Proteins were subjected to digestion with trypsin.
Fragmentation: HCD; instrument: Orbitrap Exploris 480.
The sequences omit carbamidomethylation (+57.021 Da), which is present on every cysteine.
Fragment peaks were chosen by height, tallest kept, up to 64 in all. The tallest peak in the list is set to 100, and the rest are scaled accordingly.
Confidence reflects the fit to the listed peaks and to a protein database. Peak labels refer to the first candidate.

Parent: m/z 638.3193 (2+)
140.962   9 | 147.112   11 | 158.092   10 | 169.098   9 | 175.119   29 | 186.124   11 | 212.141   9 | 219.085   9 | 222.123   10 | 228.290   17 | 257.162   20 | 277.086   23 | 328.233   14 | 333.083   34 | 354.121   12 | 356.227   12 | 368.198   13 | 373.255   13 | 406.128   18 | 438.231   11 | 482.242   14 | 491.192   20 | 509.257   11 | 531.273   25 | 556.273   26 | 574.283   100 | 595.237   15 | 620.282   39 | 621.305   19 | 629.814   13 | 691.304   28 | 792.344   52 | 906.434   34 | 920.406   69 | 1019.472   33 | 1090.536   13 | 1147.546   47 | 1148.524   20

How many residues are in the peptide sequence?
It has 11 residues.

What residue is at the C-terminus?
Arginine, i.e. R.

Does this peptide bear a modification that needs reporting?
No, none.

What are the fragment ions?
  175.119 y1
  531.273 y4
  691.304 y5
  792.344 y6
  920.406 y7
  1019.472 y8
  1147.546 y10
  186.124 b2
  257.162 b3
  356.227 b4
  158.092 y1-NH3
  169.098 b2-NH3
  328.233 a4
  629.814 precursor-NH3^2

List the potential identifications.
KGAVQTCPVCR (secure, 99%)

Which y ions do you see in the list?
y1, y4, y5, y6, y7, y8 and y10.

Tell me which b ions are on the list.
b2, b3 and b4.